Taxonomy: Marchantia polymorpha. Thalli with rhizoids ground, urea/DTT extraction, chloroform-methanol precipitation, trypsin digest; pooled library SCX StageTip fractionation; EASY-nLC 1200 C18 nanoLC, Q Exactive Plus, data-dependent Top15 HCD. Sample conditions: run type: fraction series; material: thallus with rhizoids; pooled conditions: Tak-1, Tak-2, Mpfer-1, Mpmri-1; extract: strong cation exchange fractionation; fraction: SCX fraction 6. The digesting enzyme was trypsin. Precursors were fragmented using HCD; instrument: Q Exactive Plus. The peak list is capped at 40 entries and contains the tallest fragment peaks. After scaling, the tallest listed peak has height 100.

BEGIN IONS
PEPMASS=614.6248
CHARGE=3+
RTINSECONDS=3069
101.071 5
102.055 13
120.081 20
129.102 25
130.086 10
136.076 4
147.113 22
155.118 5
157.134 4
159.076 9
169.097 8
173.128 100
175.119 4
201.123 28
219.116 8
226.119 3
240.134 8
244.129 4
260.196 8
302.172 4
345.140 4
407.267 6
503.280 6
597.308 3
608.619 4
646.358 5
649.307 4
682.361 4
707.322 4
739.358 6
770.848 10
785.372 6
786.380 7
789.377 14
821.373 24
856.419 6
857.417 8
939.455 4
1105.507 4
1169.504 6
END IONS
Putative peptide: SLTGADKDDEQM[Oxidation]QFLK
Confidence: high
Lower-ranked matches: nothing close
Mods: oxidation on M12; Error: +0.7 ppm; Explained intensity: 78%; Cleavages seen: 9 of 15; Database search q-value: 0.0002; Protein's organism: Marchantia polymorpha; Residues the ladder does not order: S1-L2, G4-D6, E10-Q11, M12-Q13
Annotation: y1 = 147.113, y2 = 260.196, y3 = 407.267, y5 = 682.361, y7 = 939.455, y9 = 1169.504, y10(2+) = 649.307, y13(2+) = 770.848, y14(2+) = 821.373, b2 = 201.123, b3 = 302.172, y1-H2O = 129.102, y1-NH3 = 130.086, y9-CH4SO = 1105.507, y14-CH4SO(2+) = 789.377, a2 = 173.128, precursor-H2O(3+) = 608.619, internal-TG = 159.076, internal-DK = 244.129, internal-TGAD = 345.140, imm. Q = 101.071, imm. E = 102.055, imm. F = 120.081